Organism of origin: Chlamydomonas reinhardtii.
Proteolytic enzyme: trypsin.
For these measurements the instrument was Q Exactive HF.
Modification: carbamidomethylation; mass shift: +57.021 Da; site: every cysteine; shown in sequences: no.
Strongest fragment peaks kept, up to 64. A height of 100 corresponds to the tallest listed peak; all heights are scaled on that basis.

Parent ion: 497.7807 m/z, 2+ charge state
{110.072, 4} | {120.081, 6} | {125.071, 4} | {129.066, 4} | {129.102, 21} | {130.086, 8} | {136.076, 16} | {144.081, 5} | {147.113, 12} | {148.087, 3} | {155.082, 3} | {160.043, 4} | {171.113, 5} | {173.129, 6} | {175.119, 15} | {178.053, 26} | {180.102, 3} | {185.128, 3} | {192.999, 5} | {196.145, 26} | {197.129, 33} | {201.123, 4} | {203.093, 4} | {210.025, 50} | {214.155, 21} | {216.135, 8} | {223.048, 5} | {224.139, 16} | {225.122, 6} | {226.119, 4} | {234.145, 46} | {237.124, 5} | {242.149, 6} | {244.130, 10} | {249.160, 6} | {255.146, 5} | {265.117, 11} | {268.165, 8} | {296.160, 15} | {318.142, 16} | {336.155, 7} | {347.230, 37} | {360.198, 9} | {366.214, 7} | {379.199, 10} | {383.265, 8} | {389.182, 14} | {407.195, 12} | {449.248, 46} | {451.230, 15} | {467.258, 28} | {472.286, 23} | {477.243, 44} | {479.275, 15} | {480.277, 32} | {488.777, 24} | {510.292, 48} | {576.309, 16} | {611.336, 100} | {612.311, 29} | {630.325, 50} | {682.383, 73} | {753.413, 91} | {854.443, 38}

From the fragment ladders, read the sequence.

Charge 2+ and m/z 497.7807 put the neutral mass of the precursor at 993.547 Da.

Reading the y ions from the C-terminus, with water plus a proton (19.018) as the start:
y1 147.113: +128.095 = K
y2 234.145: +87.032 = S
y3 347.230: +113.085 = L/I
y4 510.292: +163.062 = Y
y5 611.336: +101.044 = T
y6 682.383: +71.047 = A
y7 753.413: +71.030 = A
Remaining mass between the last y ion and MH+: 241.14 = a gap that could be L/I + Q

Together the steps give [gap 241.14]AATYLSK, with each open stretch written as its mass. L is written for L/I.

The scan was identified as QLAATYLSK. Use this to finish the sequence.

QL weighs 241.143, for the gap of 241.14.
Peptide mass: 993.549 Da (calculated).

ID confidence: very high, 99%
Peak labels:
147.113,y1
234.145,y2
347.230,y3
510.292,y4
611.336,y5
682.383,y6
753.413,y7
242.149,b2
129.102,y1-H2O
130.086,y1-NH3
216.135,y2-H2O
224.139,b2-H2O
225.122,b2-NH3
296.160,b3-NH3
366.214,b4-H2O
467.258,b5-H2O
630.325,b6-H2O
214.155,a2
488.777,precursor-H2O++
173.129,internal LS-CO
185.128,internal LA
201.123,internal LS
226.119,internal AAT-H2O
237.124,internal TY-CO
244.130,internal AAT
265.117,internal TY
318.142,internal ATY-H2O
336.155,internal ATY
407.195,internal AATY
136.076,immonium Y